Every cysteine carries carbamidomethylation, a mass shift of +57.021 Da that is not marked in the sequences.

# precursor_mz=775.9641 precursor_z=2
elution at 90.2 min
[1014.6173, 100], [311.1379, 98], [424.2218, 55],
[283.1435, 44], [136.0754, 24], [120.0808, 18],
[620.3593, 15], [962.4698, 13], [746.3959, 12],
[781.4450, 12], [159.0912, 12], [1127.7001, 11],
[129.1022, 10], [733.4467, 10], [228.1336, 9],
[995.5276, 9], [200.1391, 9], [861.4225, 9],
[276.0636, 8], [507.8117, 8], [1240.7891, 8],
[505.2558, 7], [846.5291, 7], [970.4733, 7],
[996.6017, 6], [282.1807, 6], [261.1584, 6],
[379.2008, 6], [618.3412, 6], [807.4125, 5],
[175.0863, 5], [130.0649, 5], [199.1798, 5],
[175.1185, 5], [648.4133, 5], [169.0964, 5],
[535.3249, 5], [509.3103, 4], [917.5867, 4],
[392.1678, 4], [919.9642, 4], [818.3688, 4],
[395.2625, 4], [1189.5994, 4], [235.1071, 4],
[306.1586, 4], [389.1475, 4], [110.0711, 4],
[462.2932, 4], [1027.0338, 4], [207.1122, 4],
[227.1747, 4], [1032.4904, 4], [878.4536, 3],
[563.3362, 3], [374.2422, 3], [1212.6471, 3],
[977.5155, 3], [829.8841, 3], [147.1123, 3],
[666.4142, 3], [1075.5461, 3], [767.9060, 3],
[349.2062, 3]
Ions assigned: 147.1123 (y1 +K), 349.2062 (y3 +TT), 462.2932 (y4 +L), 563.3362 (y5 +T), 620.3593 (y6 +G), 733.4467 (y7 +L), 846.5291 (y8 +L), 1014.6173 (y10 +PA), 507.8117 (y10^2), 1127.7001 (y11 +L), 1240.7891 (y12 +L), 311.1379 (b2 +YF), 424.2218 (b3 +L), 129.1022 (y1-H2O), 996.6017 (y10-H2O), 283.1435 (a2), 169.0964 (internal-PA), 199.1798 (internal-LL-CO), 227.1747 (internal-LL), 261.1584 (internal-FL), 282.1807 (internal-LPA), 374.2422 (internal-FLL), 395.2625 (internal-LLPA), 120.0808 (immonium F), 136.0754 (immonium Y)
Proposed sequence: YFLLPALLGTLTTK 99%
Modifications: none; Elemental formula: C76H123N15O19; Theoretical neutral mass: 1549.9120 Da; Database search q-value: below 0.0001; Organism: Nasonia vitripennis; Observed mass: 1549.914 Da; Stretches of unproven order: Y1-F2, P5-A6

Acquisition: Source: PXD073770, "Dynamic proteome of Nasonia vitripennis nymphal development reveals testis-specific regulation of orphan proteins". Taxonomy: Nasonia vitripennis. The protein sample was treated with trypsin for digestion. Tandem mass spectra were obtained on Q Exactive HF.